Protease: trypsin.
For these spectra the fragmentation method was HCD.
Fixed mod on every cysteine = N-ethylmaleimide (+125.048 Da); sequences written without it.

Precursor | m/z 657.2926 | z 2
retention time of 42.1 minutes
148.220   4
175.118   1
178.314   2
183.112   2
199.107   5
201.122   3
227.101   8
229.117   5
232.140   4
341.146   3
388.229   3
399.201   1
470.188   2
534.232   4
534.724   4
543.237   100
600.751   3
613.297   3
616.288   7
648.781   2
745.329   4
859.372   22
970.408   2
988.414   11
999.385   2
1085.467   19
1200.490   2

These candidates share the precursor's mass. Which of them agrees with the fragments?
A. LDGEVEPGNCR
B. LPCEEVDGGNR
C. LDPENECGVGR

C

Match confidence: 0.99
Peak assignments: 175.118 y1, 199.107 int(PE-CO), 201.122 a2, 227.101 int(PE), 229.117 b2, 232.140 y2, 341.146 int(PEN), 388.229 y4, 470.188 int(PENE), 534.232 y9-H2O(2+), 534.724 y9-NH3(2+), 543.237 y9(2+), 600.751 y10(2+), 616.288 y5, 648.781 precursor-NH3(2+), 745.329 y6, 859.372 y7, 970.408 y8-H2O, 988.414 y8, 1085.467 y9, 1200.490 y10